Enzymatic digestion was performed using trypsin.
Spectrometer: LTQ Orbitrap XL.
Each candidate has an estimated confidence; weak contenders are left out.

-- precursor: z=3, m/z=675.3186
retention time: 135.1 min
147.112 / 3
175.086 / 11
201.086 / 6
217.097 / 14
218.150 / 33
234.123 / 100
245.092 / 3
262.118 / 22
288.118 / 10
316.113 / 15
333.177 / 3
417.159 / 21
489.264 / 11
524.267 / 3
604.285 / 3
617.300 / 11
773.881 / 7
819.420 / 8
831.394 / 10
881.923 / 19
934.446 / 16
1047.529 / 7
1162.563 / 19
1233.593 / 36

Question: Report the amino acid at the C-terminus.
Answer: K, that is, lysine.

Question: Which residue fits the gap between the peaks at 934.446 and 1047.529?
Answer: Taking the difference yields 113.083, in agreement with leucine or isoleucine (L/I), residue mass 113.084.

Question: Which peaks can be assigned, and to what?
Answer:
147.112: y1
201.086: internal-AE
218.150: y2
234.123: a2
245.092: b2-17
262.118: b2
288.118: internal-TDA
316.113: internal-DAE
333.177: y3
417.159: internal-TDAE
489.264: y5
524.267: y10^2
617.300: y12^2
773.881: y15^2
819.420: y8
831.394: y16^2
881.923: y17^2
934.446: y9
1047.529: y10
1162.563: y11
1233.593: y12

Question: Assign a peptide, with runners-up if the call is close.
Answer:
1) NFTDAEIADLDSKDGVDAK - 0.99

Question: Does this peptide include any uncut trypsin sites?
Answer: Total missed: 1 (after K13).

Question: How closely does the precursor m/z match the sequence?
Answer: Compared with the calculated m/z (675.3200), the error amounts to -2.1 ppm.